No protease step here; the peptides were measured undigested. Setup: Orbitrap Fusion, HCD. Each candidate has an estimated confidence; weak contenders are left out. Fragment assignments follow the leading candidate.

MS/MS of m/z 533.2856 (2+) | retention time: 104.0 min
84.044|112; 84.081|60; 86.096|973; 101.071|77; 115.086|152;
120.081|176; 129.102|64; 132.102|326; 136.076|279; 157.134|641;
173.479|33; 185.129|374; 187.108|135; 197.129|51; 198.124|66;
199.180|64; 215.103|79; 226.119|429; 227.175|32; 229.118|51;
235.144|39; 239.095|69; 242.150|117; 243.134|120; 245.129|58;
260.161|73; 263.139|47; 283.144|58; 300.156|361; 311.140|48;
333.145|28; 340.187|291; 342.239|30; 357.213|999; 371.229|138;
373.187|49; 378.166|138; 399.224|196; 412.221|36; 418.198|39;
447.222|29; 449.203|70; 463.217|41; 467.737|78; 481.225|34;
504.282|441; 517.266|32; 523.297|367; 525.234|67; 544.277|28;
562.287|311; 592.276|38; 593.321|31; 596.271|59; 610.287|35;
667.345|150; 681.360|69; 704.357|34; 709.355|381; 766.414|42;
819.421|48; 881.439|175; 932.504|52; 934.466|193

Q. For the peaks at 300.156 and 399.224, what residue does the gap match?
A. The gap comes to 99.068. The residue that fits is valine (V), residue mass 99.068.

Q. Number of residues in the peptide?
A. 9 residues.

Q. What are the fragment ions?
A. y1 +I = 132.10, y2 +Q = 260.16, y3 +P = 357.21, y4 +F = 504.28, y5 +Y = 667.35, y6 +V = 766.41, y7 +D = 881.44, b2 +AL = 185.13, b3 +D = 300.16, b4 +V = 399.22, b5 +Y = 562.29, b6 +F = 709.36, b8 +PQ = 934.47, y2-H2O = 242.15, y2-NH3 = 243.13, y3-NH3 = 340.19, b5-H2O = 544.28, a2 = 157.13, a4 = 371.23, a6 = 681.36, internal-DV-CO = 187.11, internal-PQ-CO = 198.12, internal-DV = 215.10, internal-PQ = 226.12, internal-LD = 229.12, internal-VY-CO = 235.14, internal-FP = 245.13, internal-VY = 263.14, internal-YF-CO = 283.14, internal-YF = 311.14, internal-FPQ = 373.19, internal-DVY = 378.17, internal-DVYF = 525.23, Imm-Q-NH3 = 84.04, Imm-L/I = 86.10, Imm-Q = 101.07, Imm-F = 120.08, Imm-Y = 136.08

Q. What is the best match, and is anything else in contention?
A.
1) ALDVYFPQI, 99%